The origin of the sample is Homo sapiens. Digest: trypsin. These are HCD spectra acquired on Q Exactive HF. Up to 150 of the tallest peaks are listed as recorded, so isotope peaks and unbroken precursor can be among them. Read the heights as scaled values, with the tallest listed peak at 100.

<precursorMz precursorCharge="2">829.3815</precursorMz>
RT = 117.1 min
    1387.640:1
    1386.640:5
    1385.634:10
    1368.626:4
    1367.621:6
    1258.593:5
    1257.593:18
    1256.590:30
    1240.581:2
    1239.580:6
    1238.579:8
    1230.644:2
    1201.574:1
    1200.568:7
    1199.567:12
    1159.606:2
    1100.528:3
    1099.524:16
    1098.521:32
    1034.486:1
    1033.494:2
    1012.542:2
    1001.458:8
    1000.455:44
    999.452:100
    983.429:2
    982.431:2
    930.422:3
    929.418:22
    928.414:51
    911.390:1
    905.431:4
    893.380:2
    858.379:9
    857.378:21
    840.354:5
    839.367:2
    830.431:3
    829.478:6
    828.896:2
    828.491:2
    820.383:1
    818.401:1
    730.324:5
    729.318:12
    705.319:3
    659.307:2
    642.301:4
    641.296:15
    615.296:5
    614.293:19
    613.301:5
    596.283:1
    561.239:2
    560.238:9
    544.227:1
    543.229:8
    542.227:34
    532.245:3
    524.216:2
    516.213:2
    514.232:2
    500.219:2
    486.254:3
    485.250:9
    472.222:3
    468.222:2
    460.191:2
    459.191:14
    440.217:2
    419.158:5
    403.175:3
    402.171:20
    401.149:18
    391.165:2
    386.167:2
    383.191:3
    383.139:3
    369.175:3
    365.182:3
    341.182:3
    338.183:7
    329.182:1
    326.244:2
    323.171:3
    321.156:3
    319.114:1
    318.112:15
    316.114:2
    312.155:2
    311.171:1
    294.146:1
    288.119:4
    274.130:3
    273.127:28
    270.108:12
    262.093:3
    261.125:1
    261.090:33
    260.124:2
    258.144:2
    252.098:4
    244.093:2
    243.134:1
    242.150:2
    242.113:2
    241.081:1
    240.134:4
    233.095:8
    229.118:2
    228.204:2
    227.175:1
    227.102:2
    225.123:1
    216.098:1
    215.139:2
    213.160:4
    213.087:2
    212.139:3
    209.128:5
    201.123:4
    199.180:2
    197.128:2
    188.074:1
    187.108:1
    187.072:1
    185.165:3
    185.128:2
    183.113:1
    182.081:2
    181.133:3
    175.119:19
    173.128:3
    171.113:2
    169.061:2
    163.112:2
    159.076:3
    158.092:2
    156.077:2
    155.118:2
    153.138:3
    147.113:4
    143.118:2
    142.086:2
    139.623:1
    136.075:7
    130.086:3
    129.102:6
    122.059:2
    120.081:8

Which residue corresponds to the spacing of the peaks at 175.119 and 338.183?
The interval measures 163.064 and matches tyrosine (Y), residue mass 163.063.

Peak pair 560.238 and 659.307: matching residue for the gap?
The residue matching the gap of 99.069 is valine (V), residue mass 99.068.

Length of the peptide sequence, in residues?
A total of 14 residues.

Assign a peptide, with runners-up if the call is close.
(ac)-VMEGTVAAQDEFYR (confidence 0.90)

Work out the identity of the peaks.
| m/z | ion |
|---|---|
| 120.081 | Imm-F |
| 136.075 | Imm-Y |
| 142.086 | b1 |
| 143.118 | internal VA-CO |
| 158.092 | y1-NH3 |
| 159.076 | internal GT |
| 169.061 | internal EG-H2O |
| 171.113 | internal VA |
| 173.128 | internal TV-CO |
| 175.119 | y1 |
| 183.113 | internal TV-H2O |
| 187.072 | internal EG |
| 201.123 | internal TV |
| 216.098 | internal QD-CO |
| 233.095 | internal ME-CO |
| 240.134 | internal GTV-H2O |
| 242.150 | internal VAA |
| 244.093 | internal QD |
| 258.144 | internal GTV |
| 261.090 | internal ME |
| 262.093 | internal ME M+1 |
| 270.108 | internal EGT-H2O |
| 273.127 | b2 |
| 274.130 | b2 M+1 |
| 288.119 | internal EGT |
| 318.112 | internal MEG |
| 319.114 | internal MEG M+1 |
| 321.156 | y2-NH3 |
| 329.182 | internal GTVA |
| 338.183 | y2 |
| 386.167 | internal AAQD |
| 402.171 | b3 |
| 403.175 | b3 M+1 |
| 419.158 | internal MEGT |
| 459.191 | b4 |
| 460.191 | b4 M+1 |
| 468.222 | y3-NH3 |
| 485.250 | y3 |
| 486.254 | y3 M+1 |
| 532.245 | a5 |
| 542.227 | b5-H2O |
| 543.229 | b5-H2O M+1 |
| 560.238 | b5 |
| 561.239 | b5 M+1 |
| 596.283 | y4-H2O |
| 614.293 | y4 |
| 615.296 | y4 M+1 |
| 641.296 | b6-H2O |
| 642.301 | b6-H2O M+1 |
| 659.307 | b6 |
| 729.318 | y5 |
| 730.324 | y5 M+1 |
| 839.367 | y6-H2O |
| 840.354 | y6-NH3 |
| 857.378 | y6 |
| 858.379 | y6 M+1 |
| 911.390 | y7-NH3 |
| 928.414 | y7 |
| 929.418 | y7 M+1 |
| 930.422 | y7 M+2 |
| 982.431 | y8-NH3 |
| 983.429 | y8-NH3 M+1 |
| 999.452 | y8 |
| 1000.455 | y8 M+1 |
| 1001.458 | y8 M+2 |
| 1098.521 | y9 |
| 1099.524 | y9 M+1 |
| 1100.528 | y9 M+2 |
| 1199.567 | y10 |
| 1200.568 | y10 M+1 |
| 1201.574 | y10 M+2 |
| 1238.579 | y11-H2O |
| 1239.580 | y11-H2O M+1 |
| 1240.581 | y11-H2O M+2 |
| 1256.590 | y11 |
| 1257.593 | y11 M+1 |
| 1258.593 | y11 M+2 |
| 1367.621 | y12-H2O |
| 1368.626 | y12-H2O M+1 |
| 1385.634 | y12 |
| 1386.640 | y12 M+1 |
| 1387.640 | y12 M+2 |

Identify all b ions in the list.
b1, b2, b3, b4, b5 and b6.

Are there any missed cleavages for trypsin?
No, none.